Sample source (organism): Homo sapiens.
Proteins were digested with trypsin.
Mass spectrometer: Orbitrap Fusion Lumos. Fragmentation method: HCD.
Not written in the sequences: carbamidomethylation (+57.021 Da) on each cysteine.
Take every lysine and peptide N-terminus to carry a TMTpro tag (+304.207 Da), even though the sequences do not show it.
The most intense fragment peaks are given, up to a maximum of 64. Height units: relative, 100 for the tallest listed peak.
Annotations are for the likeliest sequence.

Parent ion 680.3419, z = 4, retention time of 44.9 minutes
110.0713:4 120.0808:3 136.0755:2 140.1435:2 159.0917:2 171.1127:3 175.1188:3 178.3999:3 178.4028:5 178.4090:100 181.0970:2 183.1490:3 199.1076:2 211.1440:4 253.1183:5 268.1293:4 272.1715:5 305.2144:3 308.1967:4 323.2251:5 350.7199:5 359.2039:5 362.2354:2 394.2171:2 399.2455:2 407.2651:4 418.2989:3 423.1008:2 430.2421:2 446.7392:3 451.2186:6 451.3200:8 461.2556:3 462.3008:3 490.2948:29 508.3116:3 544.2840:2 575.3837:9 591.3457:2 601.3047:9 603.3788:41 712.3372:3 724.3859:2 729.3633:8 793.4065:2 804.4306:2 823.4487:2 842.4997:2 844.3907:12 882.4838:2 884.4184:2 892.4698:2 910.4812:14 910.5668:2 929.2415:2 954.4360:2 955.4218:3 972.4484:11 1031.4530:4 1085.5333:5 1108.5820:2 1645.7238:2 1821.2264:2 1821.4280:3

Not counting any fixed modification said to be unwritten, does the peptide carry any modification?
Yes, it bears oxidation on M12.

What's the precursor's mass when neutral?
2717.338 Da = 4 × (m/z − 1.00728).

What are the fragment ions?
* 175.1188 = y1+ +R
* 272.1715 = y2+ +P
* 359.2039 = y3+ +S
* 430.2421 = y4+ +A
* 544.2840 = y5+ +N
* 601.3047 = y6+ +G
* 729.3633 = y7+ +Q
* 844.3907 = y8+ +D
* 972.4484 = y9+ +Q
* 1085.5333 = y10+ +I
* 362.2354 = b1+ +G
* 490.2948 = b2+ +Q
* 603.3788 = b3+ +I
* 910.5668 = b6+ +PPL
* 712.3372 = y7-NH3+
* 954.4360 = y9-H2O+
* 955.4218 = y9-NH3+
* 1645.7238 = y15-CH4SO+
* 462.3008 = a2+
* 575.3837 = a3+
* 308.1967 = IPP internal
* 407.2651 = PPLV internal
* 423.1008 = DCM[+15.9949] internal
* 508.3116 = PPLVT internal
* 305.2144 = tag ion

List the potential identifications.
#1 GQIPPLVTTDCM[+15.9949]IQDQGNASPR, 0.99

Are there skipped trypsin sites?
The peptide contains none.

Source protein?
Protein transport protein Sec24D (SEC24D, O94855), residues 289 to 310.